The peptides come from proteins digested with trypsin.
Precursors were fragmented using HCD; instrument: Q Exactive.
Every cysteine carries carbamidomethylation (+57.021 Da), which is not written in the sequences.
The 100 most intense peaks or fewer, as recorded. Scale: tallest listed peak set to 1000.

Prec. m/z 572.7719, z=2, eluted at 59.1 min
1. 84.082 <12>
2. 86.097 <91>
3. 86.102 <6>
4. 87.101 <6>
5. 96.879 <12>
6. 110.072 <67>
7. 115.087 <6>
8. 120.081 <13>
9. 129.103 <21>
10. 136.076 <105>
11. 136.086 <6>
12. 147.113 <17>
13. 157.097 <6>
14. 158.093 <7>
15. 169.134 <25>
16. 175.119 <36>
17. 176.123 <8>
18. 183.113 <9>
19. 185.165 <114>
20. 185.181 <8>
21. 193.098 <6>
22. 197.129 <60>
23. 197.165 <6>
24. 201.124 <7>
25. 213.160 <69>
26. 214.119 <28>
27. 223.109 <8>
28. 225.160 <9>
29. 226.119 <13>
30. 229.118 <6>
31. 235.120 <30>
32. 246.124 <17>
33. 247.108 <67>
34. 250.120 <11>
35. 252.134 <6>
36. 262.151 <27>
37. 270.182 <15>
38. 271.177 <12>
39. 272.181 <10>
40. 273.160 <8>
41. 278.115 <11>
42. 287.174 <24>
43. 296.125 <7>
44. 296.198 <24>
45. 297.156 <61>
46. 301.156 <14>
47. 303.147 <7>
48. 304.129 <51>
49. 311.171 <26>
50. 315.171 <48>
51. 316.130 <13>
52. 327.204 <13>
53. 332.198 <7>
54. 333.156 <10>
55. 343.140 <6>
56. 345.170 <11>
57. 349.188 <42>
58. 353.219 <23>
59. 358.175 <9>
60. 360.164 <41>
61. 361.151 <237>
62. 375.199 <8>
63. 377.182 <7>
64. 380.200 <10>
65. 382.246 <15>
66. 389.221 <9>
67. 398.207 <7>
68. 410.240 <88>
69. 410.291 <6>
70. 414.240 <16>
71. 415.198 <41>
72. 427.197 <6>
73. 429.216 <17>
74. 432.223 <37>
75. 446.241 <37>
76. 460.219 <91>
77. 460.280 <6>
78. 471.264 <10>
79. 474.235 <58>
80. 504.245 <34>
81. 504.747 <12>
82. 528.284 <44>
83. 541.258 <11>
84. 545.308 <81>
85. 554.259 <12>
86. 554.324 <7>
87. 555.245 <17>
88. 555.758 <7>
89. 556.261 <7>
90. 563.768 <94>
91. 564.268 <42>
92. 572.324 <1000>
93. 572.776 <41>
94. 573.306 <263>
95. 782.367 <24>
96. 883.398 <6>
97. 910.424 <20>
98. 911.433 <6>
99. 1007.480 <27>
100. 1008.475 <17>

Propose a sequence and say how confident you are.
  HPQLDYESR | 99%

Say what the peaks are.
* 86.097 = imm. L/I
* 87.101 = imm. L/I M+1
* 110.072 = imm. H
* 136.076 = imm. Y
* 158.093 = y1-NH3+
* 175.119 = y1+
* 176.123 = y1+ M+1
* 235.120 = b2+
* 262.151 = y2+
* 345.170 = b3-H2O+
* 504.245 = y8++
* 504.747 = y8++ M+1
* 554.259 = y4+
* 563.768 = prec-H2O++
* 564.268 = prec-H2O++ M+1
* 572.776 = prec++
* 782.367 = y6+
* 883.398 = b7+
* 910.424 = y7+
* 911.433 = y7+ M+1
* 1007.480 = y8+
* 1008.475 = y8+ M+1